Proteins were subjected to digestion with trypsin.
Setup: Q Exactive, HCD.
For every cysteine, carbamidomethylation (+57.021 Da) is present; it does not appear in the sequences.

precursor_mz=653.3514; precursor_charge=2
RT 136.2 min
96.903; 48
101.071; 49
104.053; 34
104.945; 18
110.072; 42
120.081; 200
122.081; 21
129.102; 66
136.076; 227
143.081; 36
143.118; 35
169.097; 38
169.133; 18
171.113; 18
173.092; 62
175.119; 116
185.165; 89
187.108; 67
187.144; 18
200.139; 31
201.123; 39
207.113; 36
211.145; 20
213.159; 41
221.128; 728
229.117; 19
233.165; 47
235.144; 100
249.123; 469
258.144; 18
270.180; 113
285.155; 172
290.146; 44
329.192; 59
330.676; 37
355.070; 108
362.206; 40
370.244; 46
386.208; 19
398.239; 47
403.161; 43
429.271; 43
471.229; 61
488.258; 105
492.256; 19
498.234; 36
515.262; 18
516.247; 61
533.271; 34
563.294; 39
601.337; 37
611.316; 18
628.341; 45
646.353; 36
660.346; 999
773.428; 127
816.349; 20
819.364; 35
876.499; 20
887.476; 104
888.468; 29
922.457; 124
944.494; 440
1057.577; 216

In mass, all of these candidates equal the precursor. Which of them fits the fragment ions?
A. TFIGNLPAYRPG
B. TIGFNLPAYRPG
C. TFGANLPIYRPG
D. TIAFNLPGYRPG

Answer: A
Matched b and y ions by option: 14 for A, 10 for B, 5 for C and 3 for D.

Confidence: secure, 99%
Fragment annotation: y6+ = 660.346 | a2+ = 221.128 | b2+ = 249.123 | y9+ = 944.494 | imm Y = 136.076 | y10+ = 1057.577 | imm F = 120.081 | int IGN = 285.155 | y7+ = 773.428 | int PAYR = 488.258 | y8+ = 887.476 | y2+ = 173.092 | b5-NH3+ = 516.247 | y3+ = 329.192 | int IGNL = 398.239 | b6-H2O+ = 628.341 | b3+ = 362.206 | y5+ = 563.294 | int PA = 169.097 | y6++ = 330.676 | b6+ = 646.353 | int IG-CO = 143.118 | b5+ = 533.271 | int LP = 211.145 | y4+ = 492.256 | int IG = 171.113 | b5-H2O+ = 515.262